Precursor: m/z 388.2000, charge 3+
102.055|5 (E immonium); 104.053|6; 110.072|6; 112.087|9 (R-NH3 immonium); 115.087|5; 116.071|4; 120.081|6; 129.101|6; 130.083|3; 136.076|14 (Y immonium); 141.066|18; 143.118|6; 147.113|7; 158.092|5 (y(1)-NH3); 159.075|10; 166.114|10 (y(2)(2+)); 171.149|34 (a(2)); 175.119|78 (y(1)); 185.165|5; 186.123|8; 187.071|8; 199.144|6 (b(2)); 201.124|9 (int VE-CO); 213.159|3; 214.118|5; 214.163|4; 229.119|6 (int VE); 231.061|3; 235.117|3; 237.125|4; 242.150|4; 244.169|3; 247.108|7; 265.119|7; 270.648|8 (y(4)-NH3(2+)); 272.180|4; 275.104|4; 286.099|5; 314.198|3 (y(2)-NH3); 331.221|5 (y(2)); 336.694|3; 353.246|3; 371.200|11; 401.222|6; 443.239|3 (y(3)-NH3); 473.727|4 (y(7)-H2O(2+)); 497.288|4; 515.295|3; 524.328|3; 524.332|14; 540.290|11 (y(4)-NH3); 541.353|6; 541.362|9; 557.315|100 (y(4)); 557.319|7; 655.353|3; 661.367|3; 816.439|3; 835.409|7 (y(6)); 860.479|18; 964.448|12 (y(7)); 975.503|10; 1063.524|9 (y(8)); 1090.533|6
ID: VVEYDPERR - confident
Precursor mass error: +0.3 ppm
Share of listed intensity explained: 56%
Protein match: H/ACA ribonucleoprotein complex subunit DKC1 (Dkc1, P40615)
Protein positions: 205-213
Neutral mass: 1161.578 Da
Order taken from the database: Y4-D5, P6-E7

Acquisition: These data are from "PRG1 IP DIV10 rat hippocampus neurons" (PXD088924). The sample is from Rattus norvegicus. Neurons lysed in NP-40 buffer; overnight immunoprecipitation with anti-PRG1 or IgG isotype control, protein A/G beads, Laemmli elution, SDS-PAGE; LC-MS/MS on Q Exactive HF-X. Sample conditions: material: primary hippocampal neurons, immunoprecipitate; time: 10 days in vitro. The digestion used trypsin. Spectrometer: Q Exactive HF-X. Multiply charged fragments may be listed at their singly charged m/z, since the data were charge-deconvoluted.